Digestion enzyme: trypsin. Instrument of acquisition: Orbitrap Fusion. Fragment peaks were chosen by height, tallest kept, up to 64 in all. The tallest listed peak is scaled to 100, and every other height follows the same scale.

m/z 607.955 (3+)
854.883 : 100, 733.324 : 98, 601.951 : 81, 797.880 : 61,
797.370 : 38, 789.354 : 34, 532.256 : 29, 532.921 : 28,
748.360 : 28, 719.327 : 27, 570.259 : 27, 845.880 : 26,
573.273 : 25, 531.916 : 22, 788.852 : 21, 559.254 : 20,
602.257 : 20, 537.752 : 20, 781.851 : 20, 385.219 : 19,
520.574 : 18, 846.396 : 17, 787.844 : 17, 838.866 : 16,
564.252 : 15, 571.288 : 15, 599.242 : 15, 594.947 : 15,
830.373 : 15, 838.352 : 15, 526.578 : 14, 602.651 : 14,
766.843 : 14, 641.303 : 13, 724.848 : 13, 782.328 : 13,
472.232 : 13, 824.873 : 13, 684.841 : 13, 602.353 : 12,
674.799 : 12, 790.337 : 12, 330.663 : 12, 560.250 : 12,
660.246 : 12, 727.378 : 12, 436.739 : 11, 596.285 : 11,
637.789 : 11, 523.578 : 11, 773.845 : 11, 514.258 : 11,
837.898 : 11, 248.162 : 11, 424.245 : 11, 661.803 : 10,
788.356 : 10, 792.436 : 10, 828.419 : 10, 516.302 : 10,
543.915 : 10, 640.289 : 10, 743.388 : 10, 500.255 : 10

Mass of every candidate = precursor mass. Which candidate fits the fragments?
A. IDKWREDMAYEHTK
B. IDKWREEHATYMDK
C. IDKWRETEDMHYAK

A (IDKWREDMAYEHTK). Matched b and y ions stand at 13 for A, 4 for B and 4 for C.

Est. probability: 99%
Fragment ions: 248.162 is y2 +TK; 385.219 is y3 +H; 514.258 is y4 +E; 748.360 is y6 +AY; 640.289 is y10 2+; 733.324 is y11 2+ +W; 797.370 is y12 2+ +K; 531.916 is y12 3+; 854.883 is y13 2+ +D; 570.259 is y13 3+; 828.419 is b6; 472.232 is b7 2+ +D; 537.752 is b8 2+ +M; 573.273 is b9 2+ +A; 719.327 is b11 2+ +YE; 787.844 is b12 2+ +H; 788.356 is y12-H2O 2+; 788.852 is y12-NH3 2+; 845.880 is y13-H2O 2+; 601.951 is parent-H2O 3+; 789.354 is y12-NH3 2+ M+1